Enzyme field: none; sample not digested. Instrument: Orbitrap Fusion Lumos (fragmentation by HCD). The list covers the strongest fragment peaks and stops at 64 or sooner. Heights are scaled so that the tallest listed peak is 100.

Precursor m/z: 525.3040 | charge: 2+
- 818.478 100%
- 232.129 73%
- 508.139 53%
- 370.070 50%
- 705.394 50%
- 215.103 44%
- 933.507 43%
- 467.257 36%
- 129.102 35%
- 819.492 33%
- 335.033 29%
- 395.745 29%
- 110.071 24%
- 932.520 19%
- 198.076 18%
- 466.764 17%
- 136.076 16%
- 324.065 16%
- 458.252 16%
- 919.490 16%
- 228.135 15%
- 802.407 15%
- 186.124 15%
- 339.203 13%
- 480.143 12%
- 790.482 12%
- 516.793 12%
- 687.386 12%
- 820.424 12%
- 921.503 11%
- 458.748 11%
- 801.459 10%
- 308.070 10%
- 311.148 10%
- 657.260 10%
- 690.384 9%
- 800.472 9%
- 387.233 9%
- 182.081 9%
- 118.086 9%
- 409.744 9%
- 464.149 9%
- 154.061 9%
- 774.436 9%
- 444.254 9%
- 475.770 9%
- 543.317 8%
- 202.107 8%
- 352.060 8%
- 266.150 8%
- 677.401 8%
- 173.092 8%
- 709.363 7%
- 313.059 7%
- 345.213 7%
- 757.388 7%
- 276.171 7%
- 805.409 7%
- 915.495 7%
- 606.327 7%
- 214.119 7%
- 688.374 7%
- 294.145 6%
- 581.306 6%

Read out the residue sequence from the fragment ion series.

The precursor m/z of 525.3040 at charge 2+ translates to a neutral mass of 1048.593 Da.

The y series goes from the C-terminus, and its starting value is water plus a proton (19.018):
y1 118.086: +99.068 = V
y2 232.129: +114.043 = N
y3 345.213: +113.084 = L/I
y? 774.436: +429.223 = a stretch that the mass alone does not identify
y? 921.503: +147.067 = F
What remains between the final y ion and the whole peptide (MH+)? 128.10 = K

b-ion series, N-terminus onward, starting at 1.007 (a proton):
b2 276.171: +275.164 = a mass that would fit F + K
b? 606.327: +330.156 = a stretch that the mass alone does not identify
b? 705.394: +99.067 = V
b? 818.478: +113.084 = L/I
b? 932.520: +114.042 = N
From: last b ion; to: whole peptide (MH+ - H2O); difference: 99.07 = V

These singly charged ions give only part of the sequence: KF[330.156 Da]VLNV. I and L are not distinguished.

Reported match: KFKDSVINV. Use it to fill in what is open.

KDS weighs 330.154, for the gap of 330.156.
Total: 1048.592 Da calculated, 1048.593 Da from the precursor.

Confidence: 99%
Peak identities: b7 = 818.48; y2 = 232.13; b6 = 705.39; y2-17 = 215.10; b8 = 932.52; b8^2 = 466.76; b8-17^2 = 458.25; a7 = 790.48; precursor-17^2 = 516.79; b6-18 = 687.39; y8 = 921.50; b7-17 = 801.46; b7-18 = 800.47; y1 = 118.09; b7^2 = 409.74; y7 = 774.44; a6 = 677.40; y3 = 345.21; b2 = 276.17; b8-17 = 915.50; b5 = 606.33; y2-18 = 214.12; b6-17 = 688.37